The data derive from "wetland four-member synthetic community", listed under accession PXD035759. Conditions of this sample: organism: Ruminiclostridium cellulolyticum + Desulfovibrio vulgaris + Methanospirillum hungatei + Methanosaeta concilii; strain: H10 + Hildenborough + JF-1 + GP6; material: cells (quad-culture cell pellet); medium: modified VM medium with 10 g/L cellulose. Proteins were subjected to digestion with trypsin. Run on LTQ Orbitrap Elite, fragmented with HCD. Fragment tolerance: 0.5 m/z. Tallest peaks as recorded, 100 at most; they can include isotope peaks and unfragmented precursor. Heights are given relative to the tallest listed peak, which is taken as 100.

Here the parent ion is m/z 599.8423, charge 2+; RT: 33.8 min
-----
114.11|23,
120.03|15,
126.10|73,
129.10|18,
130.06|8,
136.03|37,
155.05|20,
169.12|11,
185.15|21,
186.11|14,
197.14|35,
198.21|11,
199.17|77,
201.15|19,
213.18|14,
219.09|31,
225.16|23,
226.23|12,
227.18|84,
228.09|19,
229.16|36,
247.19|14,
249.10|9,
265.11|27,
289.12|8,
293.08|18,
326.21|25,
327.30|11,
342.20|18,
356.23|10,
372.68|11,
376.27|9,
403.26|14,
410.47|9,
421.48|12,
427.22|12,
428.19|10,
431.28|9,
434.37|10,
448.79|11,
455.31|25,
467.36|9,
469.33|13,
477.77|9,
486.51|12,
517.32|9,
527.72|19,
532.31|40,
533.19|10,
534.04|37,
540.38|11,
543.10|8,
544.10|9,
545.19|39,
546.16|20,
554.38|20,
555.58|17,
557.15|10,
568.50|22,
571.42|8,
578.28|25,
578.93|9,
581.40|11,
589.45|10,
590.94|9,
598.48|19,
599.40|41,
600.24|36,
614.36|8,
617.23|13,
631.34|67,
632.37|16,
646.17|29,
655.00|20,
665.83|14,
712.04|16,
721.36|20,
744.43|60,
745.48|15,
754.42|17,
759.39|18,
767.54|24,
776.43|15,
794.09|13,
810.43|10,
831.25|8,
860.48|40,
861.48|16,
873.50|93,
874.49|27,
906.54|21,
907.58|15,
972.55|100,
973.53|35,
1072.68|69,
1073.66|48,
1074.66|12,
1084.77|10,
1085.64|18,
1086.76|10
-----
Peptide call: ILVELVENNR
Est. probability: 0.99
Modifications: none
Explained intensity: 33%
Bond coverage: 8 of 9
Taxon: Ruminiclostridium cellulolyticum
Residues whose order the peaks leave open: N9-R10
Identified fragments:
- 199.17: a2
- 227.18: b2
- 289.12: y2
- 326.21: b3
- 372.68: y6++
- 403.26: y3
- 455.31: b4
- 532.31: y4
- 533.19: y4 isotope
- 590.94: parent-H2O++
- 614.36: y5-NH3
- 631.34: y5
- 632.37: y5 isotope
- 744.43: y6
- 745.48: y6 isotope
- 873.50: y7
- 874.49: y7 isotope
- 972.55: y8
- 973.53: y8 isotope
- 1085.64: y9
- 1086.76: y9 isotope